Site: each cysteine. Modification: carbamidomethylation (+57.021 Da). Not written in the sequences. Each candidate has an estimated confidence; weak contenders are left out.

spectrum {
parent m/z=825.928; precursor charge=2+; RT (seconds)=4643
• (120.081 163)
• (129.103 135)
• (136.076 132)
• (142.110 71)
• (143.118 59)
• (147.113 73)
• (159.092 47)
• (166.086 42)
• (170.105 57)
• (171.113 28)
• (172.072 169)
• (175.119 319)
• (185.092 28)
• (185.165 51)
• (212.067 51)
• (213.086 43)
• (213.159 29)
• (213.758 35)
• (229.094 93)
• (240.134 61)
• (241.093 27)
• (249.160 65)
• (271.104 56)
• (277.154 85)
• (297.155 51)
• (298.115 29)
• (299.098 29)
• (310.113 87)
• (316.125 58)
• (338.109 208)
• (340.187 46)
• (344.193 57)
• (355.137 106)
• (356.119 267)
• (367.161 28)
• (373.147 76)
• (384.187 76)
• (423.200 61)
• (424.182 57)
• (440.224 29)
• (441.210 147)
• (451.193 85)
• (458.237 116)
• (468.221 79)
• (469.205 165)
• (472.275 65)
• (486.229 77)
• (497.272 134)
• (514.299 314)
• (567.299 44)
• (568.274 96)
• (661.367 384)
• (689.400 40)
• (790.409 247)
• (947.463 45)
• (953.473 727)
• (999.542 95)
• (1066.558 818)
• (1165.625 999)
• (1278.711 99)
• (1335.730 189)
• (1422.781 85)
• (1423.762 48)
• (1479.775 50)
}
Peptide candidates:
1) NGGSGIVLYEFPLER (prob. 99%)
Chemical formula: C75H115N19O23; Monoisotopic mass: 1649.8413 Da; Bond coverage: 11 of 14
Fragment annotation: 175.119 (y1); 514.299 (y4); 661.367 (y5); 790.409 (y6); 953.473 (y7); 1066.558 (y8); 1165.625 (y9); 1278.711 (y10); 1335.730 (y11); 1479.775 (y13); 172.072 (b2); 229.094 (b3); 316.125 (b4); 373.147 (b5); 486.229 (b6); 497.272 (y4-NH3); 212.067 (b3-NH3); 298.115 (b4-H2O); 299.098 (b4-NH3); 355.137 (b5-H2O); 356.119 (b5-NH3); 468.221 (b6-H2O); 469.205 (b6-NH3); 568.274 (b7-NH3); 458.237 (a6); 143.118 (int(GI-CO)); 171.113 (int(GI)); 185.165 (int(IV-CO)); 213.159 (int(IV)); 249.160 (int(LY-CO)); 277.154 (int(LY)); 340.187 (int(PLE)); 120.081 (Imm-F); 136.076 (Imm-Y)

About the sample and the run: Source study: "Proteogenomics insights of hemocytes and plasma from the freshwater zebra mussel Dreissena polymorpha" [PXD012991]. The sample derives from Dreissena polymorpha. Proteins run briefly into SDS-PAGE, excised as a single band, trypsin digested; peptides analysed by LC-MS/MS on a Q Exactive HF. The sample was digested using trypsin.